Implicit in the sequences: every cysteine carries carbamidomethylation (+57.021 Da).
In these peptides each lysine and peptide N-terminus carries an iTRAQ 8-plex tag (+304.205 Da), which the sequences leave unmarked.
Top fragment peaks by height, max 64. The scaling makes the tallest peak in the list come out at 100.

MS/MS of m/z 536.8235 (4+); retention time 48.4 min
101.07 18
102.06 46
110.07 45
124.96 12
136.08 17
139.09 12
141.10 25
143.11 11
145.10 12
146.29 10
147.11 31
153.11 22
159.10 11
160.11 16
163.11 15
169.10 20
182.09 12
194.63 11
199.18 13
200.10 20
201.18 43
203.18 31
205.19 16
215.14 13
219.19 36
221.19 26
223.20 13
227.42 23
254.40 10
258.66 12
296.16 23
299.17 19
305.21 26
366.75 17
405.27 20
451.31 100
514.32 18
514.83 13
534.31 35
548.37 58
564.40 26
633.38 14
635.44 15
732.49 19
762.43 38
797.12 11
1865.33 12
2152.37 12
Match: TQVELLEPPTPALK
Est. probability: 99%
Calculated mass: 2143.2714 Da; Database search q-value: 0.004; Observed mass: 2143.265 Da; Residues the ladder does not order: T1-Q2, L5-E7, P8-T10
Fragment annotation: 101.07 [imm Q]; 102.06 [imm E]; 296.16 [int(PPT)]; 305.21 [tag ion]; 366.75 [y_4 2+]; 451.31 [y_1]; 514.32 [y_7 2+]; 534.31 [b_2]; 564.40 [y_2]; 633.38 [b_3]; 635.44 [y_3]; 732.49 [y_4]; 762.43 [b_4]

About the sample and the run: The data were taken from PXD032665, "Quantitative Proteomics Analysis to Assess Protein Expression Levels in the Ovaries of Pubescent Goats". organism=Capra hircus. Experimental condition: strain: Anhui white goat; material: ovary; itraq mix: prepubertal and pubertal ovaries. The digesting enzyme was trypsin. The peptides were measured on Q Exactive HF.